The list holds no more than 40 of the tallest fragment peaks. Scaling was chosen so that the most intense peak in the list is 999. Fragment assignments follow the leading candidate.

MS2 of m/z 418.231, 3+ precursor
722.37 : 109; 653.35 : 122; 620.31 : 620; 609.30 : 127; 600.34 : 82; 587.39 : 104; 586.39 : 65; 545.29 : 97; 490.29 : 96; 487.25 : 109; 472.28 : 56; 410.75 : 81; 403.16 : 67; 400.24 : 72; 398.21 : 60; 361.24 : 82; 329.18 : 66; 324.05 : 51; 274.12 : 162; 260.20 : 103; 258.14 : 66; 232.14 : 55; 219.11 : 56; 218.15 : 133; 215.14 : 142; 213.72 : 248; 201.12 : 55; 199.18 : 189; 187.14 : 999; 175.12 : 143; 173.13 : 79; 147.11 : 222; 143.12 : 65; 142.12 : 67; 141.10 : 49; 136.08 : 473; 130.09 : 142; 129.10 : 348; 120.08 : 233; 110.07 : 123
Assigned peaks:
mz,ion
129.10,y1-H2O
130.09,y1-NH3
136.08,immonium Y
147.11,y1
258.14,b2
260.20,y2
361.24,y3
472.28,y4-H2O
487.25,b5
490.29,y4
600.34,b6
653.35,y5
Best candidate: KETAGLYETLK
Conf.: 99%
Molecular formula: C56H93N13O19; Monoisotopic mass: 1251.6711 Da; Share of listed intensity explained: 31%; Bond coverage: 7 of 10; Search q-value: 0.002; Organism: Danio rerio; Precursor neutral mass: 1251.671 Da; Cleavage: one end was not made by the enzyme; Stretches of unproven order: K1-E2, T3-G5

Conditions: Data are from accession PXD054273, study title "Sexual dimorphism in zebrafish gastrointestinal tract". Organism of origin: Danio rerio. GI tract homogenized in 1% SDS with sonication; proteins run ~2 cm into 12% SDS-PAGE, in-gel reduction, alkylation and trypsin digestion; peptides extracted with formic acid/acetonitrile; label-free LC-MS/MS on Q Exactive HF. Sample conditions: material: gastrointestinal tract. The proteins were cleaved with trypsin. MS instrument: Q Exactive HF | fragmentation: HCD.